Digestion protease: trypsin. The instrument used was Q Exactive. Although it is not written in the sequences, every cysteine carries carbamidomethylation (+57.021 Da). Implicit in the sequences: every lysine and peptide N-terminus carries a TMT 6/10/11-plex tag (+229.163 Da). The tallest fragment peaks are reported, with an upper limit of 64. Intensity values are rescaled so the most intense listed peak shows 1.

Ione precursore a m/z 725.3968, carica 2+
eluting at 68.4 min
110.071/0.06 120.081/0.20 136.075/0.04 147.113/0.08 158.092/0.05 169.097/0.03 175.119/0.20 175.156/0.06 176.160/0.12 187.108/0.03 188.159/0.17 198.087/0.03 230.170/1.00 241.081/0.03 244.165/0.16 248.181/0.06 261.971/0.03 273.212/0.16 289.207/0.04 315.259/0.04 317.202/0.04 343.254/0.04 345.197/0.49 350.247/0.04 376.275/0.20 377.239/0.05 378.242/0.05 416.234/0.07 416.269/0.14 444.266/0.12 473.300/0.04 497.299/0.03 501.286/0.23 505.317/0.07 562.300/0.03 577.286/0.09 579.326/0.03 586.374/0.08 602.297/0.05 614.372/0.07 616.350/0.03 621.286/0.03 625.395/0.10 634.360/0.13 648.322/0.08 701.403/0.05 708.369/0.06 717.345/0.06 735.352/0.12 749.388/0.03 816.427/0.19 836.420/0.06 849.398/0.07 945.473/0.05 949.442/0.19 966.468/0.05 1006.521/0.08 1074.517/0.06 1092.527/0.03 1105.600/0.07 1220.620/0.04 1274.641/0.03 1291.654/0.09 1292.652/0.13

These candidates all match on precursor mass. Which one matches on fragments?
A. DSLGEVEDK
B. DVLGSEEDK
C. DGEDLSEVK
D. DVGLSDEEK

D - DVGLSDEEK.

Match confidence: 99%
Explained peaks: 376.275 [y1], 505.317 [y2], 634.360 [y3], 749.388 [y4], 836.420 [y5], 1006.521 [y7], 1105.600 [y8], 345.197 [b1], 444.266 [b2], 501.286 [b3], 614.372 [b4], 701.403 [b5], 816.427 [b6], 945.473 [b7], 1074.517 [b8], 616.350 [y3-H2O], 317.202 [a1], 416.269 [a2], 586.374 [a4], 230.170 [tag ion]